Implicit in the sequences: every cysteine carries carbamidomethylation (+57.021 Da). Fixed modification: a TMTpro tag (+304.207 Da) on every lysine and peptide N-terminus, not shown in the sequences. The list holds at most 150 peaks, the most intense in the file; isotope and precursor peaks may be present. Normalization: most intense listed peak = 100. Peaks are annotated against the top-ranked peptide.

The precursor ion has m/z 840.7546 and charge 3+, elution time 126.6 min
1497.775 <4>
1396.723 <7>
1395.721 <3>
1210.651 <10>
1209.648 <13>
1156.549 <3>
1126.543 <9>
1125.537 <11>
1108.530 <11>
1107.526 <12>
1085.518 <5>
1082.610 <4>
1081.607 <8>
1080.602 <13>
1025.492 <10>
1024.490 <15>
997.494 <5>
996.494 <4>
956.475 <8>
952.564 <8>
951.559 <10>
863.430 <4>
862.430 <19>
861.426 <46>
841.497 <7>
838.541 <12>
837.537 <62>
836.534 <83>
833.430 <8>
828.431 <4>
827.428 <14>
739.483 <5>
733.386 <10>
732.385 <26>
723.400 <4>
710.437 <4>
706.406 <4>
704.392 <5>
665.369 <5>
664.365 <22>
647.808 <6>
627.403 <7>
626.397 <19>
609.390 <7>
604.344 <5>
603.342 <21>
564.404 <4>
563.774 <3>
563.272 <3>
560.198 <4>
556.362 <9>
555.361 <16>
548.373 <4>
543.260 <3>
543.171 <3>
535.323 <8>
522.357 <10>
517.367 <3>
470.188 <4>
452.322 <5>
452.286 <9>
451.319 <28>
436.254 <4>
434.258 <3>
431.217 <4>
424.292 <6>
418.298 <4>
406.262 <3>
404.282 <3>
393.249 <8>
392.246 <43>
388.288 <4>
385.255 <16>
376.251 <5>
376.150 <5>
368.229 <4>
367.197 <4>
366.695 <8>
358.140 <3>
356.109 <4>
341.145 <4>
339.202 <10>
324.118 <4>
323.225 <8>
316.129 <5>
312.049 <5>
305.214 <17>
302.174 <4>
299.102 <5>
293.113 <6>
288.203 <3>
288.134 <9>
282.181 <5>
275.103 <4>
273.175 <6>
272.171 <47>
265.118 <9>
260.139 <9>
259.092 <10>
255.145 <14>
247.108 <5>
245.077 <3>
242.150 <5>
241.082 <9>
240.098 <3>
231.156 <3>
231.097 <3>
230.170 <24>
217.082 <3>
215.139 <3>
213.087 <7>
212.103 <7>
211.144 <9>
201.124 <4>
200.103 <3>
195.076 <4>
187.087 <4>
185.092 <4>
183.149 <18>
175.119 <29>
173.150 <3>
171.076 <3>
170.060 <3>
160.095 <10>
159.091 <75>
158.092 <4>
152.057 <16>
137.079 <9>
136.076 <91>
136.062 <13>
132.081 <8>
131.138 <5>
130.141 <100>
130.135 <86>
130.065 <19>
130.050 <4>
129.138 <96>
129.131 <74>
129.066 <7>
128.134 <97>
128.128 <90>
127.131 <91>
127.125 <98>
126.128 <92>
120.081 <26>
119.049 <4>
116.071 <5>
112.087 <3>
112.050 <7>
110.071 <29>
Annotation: 112.087 [immonium R-17], 126.128 [reporter ion], 127.125 [reporter ion], 127.131 [reporter ion], 128.128 [reporter ion], 128.134 [reporter ion], 129.066 [int. AG], 129.131 [reporter ion], 129.138 [reporter ion], 130.135 [reporter ion], 130.141 [reporter ion], 131.138 [reporter ion], 136.076 [immonium Y], 137.079 [immonium Y M+1], 158.092 [y1-17], 159.091 [immonium W], 160.095 [immonium W M+1], 175.119 [y1], 183.149 [int. PL-28], 185.092 [int. DP-28], 211.144 [int. PL], 212.103 [int. PN], 213.087 [int. DP], 217.082 [int. ED-28], 231.097 [int. EE-28], 241.082 [int. EE-18], 242.150 [int. LAG], 245.077 [int. ED], 247.108 [int. YT-18], 255.145 [y2-17], 259.092 [int. EE], 260.139 [int. TW-28], 265.118 [int. YT], 272.171 [y2], 273.175 [y2 M+1], 275.103 [int. EY-18], 282.181 [int. PLA], 288.134 [int. TW], 293.113 [int. EY], 305.214 [intact tag], 316.129 [int. WE], 339.202 [int. PLAG], 341.145 [int. PNE], 368.229 [y3-17], 385.255 [y3], 392.246 [b1], 393.249 [b1 M+1], 452.286 [int. PLAGI], 470.188 [int. PNEE], 555.361 [y5], 556.362 [y5 M+1], 560.198 [int. WEED], 603.342 [b3], 604.344 [b3 M+1], 626.397 [y6], 627.403 [y6 M+1], 704.392 [a4], 732.385 [b4], 733.386 [b4 M+1], 739.483 [y7], 833.430 [a5], 836.534 [y8], 837.537 [y8 M+1], 838.541 [y8 M+2], 861.426 [b5], 862.430 [b5 M+1], 863.430 [b5 M+2], 951.559 [y9], 952.564 [y9 M+1], 996.494 [a6], 997.494 [a6 M+1], 1024.490 [b6], 1025.492 [b6 M+1], 1080.602 [y10], 1081.607 [y10 M+1], 1082.610 [y10 M+2], 1107.526 [b7-18], 1108.530 [b7-18 M+1], 1125.537 [b7], 1126.543 [b7 M+1], 1209.648 [y11], 1210.651 [y11 M+1], 1395.721 [y12]
Interpretation: SPNEEYTWEEDPLAGIIPR
Confidence: almost certain
Next best: none found
Modifications: only the fixed ones
Theoretical neutral mass: 2519.2505 Da
Share of listed intensity explained: 80%
Backbone bonds with an ion: 16 of 18
Protein match: Kinesin-like protein KIF11 (KIF11, P52732)
Protein positions: 120-138
Observed mass: 2519.242 Da

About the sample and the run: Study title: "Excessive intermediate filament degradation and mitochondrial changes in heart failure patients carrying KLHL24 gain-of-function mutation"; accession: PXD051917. Organism: Homo sapiens. Enzyme used for proteolysis: trypsin. The peptide ions were fragmented by HCD; the mass spectrometer was Orbitrap Exploris 480.